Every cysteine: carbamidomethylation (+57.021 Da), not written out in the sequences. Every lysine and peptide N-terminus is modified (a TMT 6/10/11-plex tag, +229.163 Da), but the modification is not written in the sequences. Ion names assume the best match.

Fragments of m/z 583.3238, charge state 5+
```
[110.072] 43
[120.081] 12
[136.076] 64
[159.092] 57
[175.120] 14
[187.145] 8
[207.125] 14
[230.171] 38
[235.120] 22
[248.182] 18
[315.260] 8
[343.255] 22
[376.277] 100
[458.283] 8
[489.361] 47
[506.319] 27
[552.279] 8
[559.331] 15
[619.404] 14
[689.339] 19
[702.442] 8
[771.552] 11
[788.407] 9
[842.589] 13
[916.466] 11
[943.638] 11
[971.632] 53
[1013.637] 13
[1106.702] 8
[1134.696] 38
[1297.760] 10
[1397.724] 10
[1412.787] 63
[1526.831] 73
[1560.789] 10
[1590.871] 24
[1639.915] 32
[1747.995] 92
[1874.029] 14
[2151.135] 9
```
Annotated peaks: 376.277 is y1; 489.361 is y2; 771.552 is b3; 842.589 is b4; 971.632 is b5; 1134.696 is b6; 1297.760 is b7; 1412.787 is b8; 1526.831 is b9; 1639.915 is b10; 1874.029 is b12; 2151.135 is b14; 943.638 is a5; 1106.702 is a6; 207.125 is PH-CO internal; 235.120 is PH internal; 110.072 is H immonium; 136.076 is Y immonium; 159.092 is W immonium; 230.171 is whole tag
Peptide matches:
  KIAAEYYDNLPHYNSWIK (90%)
  IKAAEYYDNLPHYNSWIK (5%)
Elemental formula: C129[13C]12H209N28[15N]3O35
Precursor error: -0.5 ppm
Matched intensity: 67%
Cleavages seen: 12 of 17
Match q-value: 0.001
Protein's organism: Homo sapiens
Precursor neutral mass: 2911.583 Da
Residues the ladder does not order: K1-A3, P11-H12, Y13-N14, S15-W16

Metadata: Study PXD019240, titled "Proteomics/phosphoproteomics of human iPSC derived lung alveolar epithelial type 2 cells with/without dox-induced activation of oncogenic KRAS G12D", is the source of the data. In terms of species, the sample is from Homo sapiens. Experimental condition: strain: iPSC line with NKX2-1 GFP and SFTPC tdTomato reporters; material: iPSC-derived alveolar epithelial type 2 cells; genotype: doxycycline-inducible KRAS G12D in AAVS1; extract: whole proteome; tmt mix: doxycycline vs vehicle. Enzyme used for proteolysis: trypsin. Instrument = Q Exactive HF-X. Fragment m/z values are singly charged equivalents where a charge could be assigned, and as recorded otherwise.